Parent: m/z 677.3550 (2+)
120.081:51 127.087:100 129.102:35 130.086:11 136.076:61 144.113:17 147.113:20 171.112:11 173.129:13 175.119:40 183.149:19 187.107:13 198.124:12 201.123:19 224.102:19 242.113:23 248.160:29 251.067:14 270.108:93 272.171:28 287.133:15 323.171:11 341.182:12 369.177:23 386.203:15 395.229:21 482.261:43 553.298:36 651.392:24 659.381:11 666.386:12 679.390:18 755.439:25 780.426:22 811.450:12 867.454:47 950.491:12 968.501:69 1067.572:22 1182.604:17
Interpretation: K(+43.01)DVTSNLASFTK 90%
Elemental formula: C58H96N16O21
Calculated monoisotopic mass: 1352.6936 Da
Cleavages seen: 11 of 11
Protein: PH domain-containing protein (PTSG_02497, F2U2D2)
Location: 15-26
Precursor neutral mass: 1352.695 Da
Stretches of unproven order: none
Assignments:
270.108 → b_2-NH3
968.501 → y_9
120.081 → immonium F
867.454 → y_8
482.261 → y_4
553.298 → y_5
129.102 → y_1-H2O
248.160 → y_2
369.177 → b_3-NH3
780.426 → y_7
1067.572 → y_10
395.229 → y_3
147.113 → y_1
201.123 → internal VT
144.113 → a_1
1182.604 → y_11
287.133 → b_2
386.203 → b_3
173.129 → internal VT-CO
950.491 → y_9-H2O
666.386 → y_6
130.086 → y_1-NH3

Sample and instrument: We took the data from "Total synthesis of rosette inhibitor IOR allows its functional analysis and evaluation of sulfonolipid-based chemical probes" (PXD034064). Proteins were cut into peptides with trypsin.